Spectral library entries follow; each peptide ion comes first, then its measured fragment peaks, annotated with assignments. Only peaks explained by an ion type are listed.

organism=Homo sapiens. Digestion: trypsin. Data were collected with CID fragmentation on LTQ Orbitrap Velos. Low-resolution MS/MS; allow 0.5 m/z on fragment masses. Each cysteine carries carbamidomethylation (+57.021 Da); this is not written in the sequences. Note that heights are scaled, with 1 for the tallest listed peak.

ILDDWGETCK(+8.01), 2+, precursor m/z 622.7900
199.11 Th / 0.10 a2,
227.17 Th / 0.09 b2,
324.23 Th / 0.06 b3-H2O,
416.15 Th / 0.17 y3,
452.25 Th / 0.06 y7++,
457.21 Th / 0.09 b4,
545.24 Th / 0.07 y4,
566.29 Th / 0.09 y9++,
584.20 Th / 0.07 y5-H2O,
788.30 Th / 0.32 y6,
789.26 Th / 0.11 y6 isotope,
885.39 Th / 0.07 y7-H2O,
903.37 Th / 0.48 y7,
904.35 Th / 0.19 y7 isotope,
1018.29 Th / 1.00 y8,
1019.25 Th / 0.39 y8 isotope,
1131.36 Th / 0.11 y9,
1132.44 Th / 0.07 y9 isotope
Estimated confidence: very high, 99%

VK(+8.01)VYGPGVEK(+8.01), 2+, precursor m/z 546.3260
236.20 Th / 0.13 b2,
335.26 Th / 0.19 b3,
440.32 Th / 0.08 y4,
496.60 Th / 0.47 y9++,
594.27 Th / 0.43 y6,
595.28 Th / 0.09 y6 isotope,
757.45 Th / 0.89 y7,
758.34 Th / 0.25 y7 isotope,
856.39 Th / 1.00 y8,
857.39 Th / 0.45 y8 isotope
Estimated confidence: very high, 99%